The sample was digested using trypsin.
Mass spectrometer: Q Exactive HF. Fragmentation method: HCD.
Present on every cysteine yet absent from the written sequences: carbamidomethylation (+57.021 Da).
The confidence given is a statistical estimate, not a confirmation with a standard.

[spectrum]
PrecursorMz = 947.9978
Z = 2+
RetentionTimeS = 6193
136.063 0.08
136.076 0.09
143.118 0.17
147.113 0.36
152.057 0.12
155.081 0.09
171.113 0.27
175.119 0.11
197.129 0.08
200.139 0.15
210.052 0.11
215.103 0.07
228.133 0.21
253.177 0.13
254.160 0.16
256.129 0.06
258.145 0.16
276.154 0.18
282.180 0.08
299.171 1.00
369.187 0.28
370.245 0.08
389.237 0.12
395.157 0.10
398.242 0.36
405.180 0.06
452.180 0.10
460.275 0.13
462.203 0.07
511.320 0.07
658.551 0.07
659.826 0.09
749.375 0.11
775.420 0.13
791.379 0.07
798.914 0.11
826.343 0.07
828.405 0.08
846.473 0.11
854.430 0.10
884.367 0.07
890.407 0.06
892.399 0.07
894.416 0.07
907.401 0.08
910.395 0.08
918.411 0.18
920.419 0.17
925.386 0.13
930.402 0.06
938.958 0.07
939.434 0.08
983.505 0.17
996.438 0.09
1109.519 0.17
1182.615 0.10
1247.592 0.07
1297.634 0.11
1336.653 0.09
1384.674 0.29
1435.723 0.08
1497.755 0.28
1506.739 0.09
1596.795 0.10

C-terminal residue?
Lysine, i.e. K.

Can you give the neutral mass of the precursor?
The expression (m/z − 1.00728) × 2 evaluates to 1893.981 Da.

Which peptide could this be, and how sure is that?
AVQVLSDAQHASEVALEK - very strong, 99%

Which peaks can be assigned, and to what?
143.118 is a2 | 147.113 is y1 | 171.113 is b2 | 200.139 is internal VQ-28 | 228.133 is internal VQ | 258.145 is y2-18 | 276.154 is y2 | 299.171 is b3 | 370.245 is a4 | 389.237 is y3 | 398.242 is b4 | 460.275 is y4 | 511.320 is b5 | 659.826 is b13-18^2 | 749.375 is y14^2 | 775.420 is y7 | 798.914 is y15^2 | 846.473 is y8 | 854.430 is y16-17^2 | 983.505 is y9 | 1182.615 is y11 | 1297.634 is y12 | 1336.653 is b13 | 1384.674 is y13 | 1435.723 is b14 | 1497.755 is y14 | 1506.739 is b15 | 1596.795 is y15

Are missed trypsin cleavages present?
The peptide contains none.

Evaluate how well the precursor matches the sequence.
That is an error of +0.8 ppm, since the calculated m/z is 947.9971.